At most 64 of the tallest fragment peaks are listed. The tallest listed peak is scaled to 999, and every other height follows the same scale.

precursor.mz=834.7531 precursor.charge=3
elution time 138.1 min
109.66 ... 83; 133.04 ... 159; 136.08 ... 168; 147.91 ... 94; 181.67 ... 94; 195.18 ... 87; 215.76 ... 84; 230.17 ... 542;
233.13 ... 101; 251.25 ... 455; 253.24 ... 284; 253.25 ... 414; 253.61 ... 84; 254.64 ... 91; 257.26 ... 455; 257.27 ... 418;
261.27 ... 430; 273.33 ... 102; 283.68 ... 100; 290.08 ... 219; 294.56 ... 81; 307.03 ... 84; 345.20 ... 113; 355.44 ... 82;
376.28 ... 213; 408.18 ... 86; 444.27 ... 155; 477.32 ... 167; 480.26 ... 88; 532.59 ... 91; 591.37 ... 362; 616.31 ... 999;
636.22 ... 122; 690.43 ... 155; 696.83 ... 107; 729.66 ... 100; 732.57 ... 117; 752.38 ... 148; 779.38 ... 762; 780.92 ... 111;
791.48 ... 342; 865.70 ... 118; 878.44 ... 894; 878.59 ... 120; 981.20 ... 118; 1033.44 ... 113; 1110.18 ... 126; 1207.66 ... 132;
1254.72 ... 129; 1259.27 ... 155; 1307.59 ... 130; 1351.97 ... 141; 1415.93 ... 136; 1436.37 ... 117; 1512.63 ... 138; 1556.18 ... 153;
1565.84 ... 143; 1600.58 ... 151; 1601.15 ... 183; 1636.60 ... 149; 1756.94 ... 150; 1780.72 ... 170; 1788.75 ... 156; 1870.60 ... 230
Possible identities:
  (+229.16)-DVGDYVC(+57.02)EATDGTVTVNTK(+229.16), probability 0.99
Chemical formula: C100[13C]8H174N24[15N]2O39S
Calculated monoisotopic mass: 2501.2361 Da
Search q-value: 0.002
Species: Mytilus galloprovincialis
Neutral mass: 2501.237 Da
Order taken from the database: G3-D4, C7-V14
Fragment ions: 133.04 = imm. C(cam); 136.08 = imm. Y; 230.17 = whole tag; 345.20 = b1; 376.28 = y1; 444.27 = b2; 477.32 = y2; 591.37 = y3; 616.31 = b4; 690.43 = y4; 779.38 = b5; 791.48 = y5; 878.44 = b6

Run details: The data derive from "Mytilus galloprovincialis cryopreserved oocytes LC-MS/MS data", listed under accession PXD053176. This sample is of Mytilus galloprovincialis origin. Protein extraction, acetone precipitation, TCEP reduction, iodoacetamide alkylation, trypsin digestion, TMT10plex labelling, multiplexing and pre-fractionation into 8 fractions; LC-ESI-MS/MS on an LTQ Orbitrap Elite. Experimental condition: material: oocytes; multiplexed conditions: seawater control, DMSO 1.5 M, ethylene glycol 1.5 M, each cryoprotectant with flash freezing or monitored slow freezing; fraction: 3. Proteolysis: trypsin. The data come from LTQ Orbitrap Elite.